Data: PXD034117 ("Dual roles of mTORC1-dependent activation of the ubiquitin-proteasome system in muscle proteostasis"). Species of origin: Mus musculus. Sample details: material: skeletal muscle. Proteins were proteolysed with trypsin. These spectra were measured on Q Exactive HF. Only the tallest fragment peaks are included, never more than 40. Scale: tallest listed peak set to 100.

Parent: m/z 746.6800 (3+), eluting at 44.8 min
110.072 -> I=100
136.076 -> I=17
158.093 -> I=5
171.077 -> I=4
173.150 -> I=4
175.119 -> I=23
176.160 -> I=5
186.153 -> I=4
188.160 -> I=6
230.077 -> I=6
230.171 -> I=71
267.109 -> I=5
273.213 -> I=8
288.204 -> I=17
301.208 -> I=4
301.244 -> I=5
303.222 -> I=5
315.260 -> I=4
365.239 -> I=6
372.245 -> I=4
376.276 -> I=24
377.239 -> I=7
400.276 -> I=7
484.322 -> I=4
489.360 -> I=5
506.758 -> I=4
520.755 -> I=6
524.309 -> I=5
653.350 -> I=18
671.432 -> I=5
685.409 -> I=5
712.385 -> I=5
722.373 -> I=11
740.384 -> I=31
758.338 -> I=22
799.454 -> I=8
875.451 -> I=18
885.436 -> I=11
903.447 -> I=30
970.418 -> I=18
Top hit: [+229.1629]-FFESYHEVPDGTQC[+57.0215]HR (confidence 99%)
Modifications: a TMT 6/10/11-plex tag on the N-terminus and carbamidomethylation on C14; Calculated monoisotopic mass: 2237.0163 Da; Mass error: +0.8 ppm; Backbone bonds with an ion: 9 of 15; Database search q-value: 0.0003; Taxon: Mus musculus; Precursor neutral mass: 2237.018 Da
Labelled peaks: immonium H = 110.072; immonium Y = 136.076; y1-NH3 = 158.093; y1 = 175.119; intact tag = 230.171; internal HE = 267.109; b1 = 377.239; b6^2+ = 520.755; b2 = 524.309; b3 = 653.350; a4 = 712.385; b4-H2O = 722.373; b4 = 740.384; y6 = 758.338; a5 = 875.451; b5-H2O = 885.436; b5 = 903.447; y8 = 970.418